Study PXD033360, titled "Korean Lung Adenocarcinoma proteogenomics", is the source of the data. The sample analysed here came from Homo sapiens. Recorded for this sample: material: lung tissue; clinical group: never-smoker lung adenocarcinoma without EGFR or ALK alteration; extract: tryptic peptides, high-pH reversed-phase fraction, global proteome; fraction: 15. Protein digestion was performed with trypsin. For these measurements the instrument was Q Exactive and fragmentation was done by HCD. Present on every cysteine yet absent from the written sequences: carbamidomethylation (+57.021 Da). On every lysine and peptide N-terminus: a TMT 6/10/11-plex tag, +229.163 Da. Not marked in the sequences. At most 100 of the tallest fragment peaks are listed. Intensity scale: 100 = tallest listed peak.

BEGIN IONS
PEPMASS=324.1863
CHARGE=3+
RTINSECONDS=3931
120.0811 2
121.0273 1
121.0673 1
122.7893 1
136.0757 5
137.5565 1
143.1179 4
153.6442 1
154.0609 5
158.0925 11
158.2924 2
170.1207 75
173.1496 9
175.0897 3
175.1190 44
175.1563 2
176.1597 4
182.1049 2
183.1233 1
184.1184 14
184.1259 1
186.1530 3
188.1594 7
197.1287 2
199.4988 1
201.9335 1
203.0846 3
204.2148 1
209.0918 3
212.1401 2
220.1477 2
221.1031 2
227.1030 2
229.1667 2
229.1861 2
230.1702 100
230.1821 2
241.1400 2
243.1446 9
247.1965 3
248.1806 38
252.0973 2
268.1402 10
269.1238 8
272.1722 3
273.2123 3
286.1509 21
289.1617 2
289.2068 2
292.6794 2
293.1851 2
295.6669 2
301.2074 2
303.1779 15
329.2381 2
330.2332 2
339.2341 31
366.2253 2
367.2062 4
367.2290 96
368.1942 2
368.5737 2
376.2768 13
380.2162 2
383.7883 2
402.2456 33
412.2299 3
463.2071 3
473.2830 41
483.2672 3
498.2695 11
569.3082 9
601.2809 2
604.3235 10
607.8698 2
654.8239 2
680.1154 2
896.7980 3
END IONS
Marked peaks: 175.12 = y1+ +R, 402.25 = y4+ +AGV, 473.28 = y5+ +A, 604.32 = y6+ +M, 367.23 = b1+ +H, 184.12 = b1++, 498.27 = b2+ +M, 569.31 = b3+ +A, 158.09 = y1-NH3+, 339.23 = a1+, 175.09 = int(MA-CO), 203.08 = int(MA), 230.17 = intact tag
Peptide candidates:
#1 HMAAGVR [medium]